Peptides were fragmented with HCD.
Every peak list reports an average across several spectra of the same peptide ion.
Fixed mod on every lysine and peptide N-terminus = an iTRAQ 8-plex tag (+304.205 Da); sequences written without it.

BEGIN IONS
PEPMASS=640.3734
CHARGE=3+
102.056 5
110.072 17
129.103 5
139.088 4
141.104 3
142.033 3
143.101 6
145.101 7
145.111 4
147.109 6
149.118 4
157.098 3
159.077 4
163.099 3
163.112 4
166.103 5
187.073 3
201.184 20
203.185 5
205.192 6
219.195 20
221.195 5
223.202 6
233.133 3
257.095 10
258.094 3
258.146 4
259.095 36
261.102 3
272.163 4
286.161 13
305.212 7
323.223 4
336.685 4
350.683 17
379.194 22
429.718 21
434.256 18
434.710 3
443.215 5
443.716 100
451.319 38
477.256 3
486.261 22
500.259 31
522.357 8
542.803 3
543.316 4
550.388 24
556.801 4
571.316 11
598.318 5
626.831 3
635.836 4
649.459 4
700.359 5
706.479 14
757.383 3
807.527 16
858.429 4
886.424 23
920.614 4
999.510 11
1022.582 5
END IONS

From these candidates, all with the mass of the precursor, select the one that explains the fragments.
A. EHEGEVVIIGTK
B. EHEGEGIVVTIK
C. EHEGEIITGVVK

C fits best. Looking at matched b and y ions, we get 11 for A, 10 for B and 19 for C.

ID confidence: very strong, 99%
Fragment assignments:
451.319 → y1
550.388 → y2
649.459 → y3
706.479 → y4
807.527 → y5
920.614 → y6
434.256 → b1
571.316 → b2
286.161 → b2++
700.359 → b3
350.683 → b3++
757.383 → b4
379.194 → b4++
886.424 → b5
443.716 → b5++
999.510 → b6
500.259 → b6++
556.801 → b7++
635.836 → b9++
434.710 → b5-H2O++
598.318 → b8-H2O++
626.831 → b9-H2O++
543.316 → a2
858.429 → a5
129.103 → internal GV-CO
157.098 → internal GV
159.077 → internal TG
187.073 → internal EG
258.146 → internal TGV
272.163 → internal ITG
102.056 → imm. E
110.072 → imm. H
305.212 → intact tag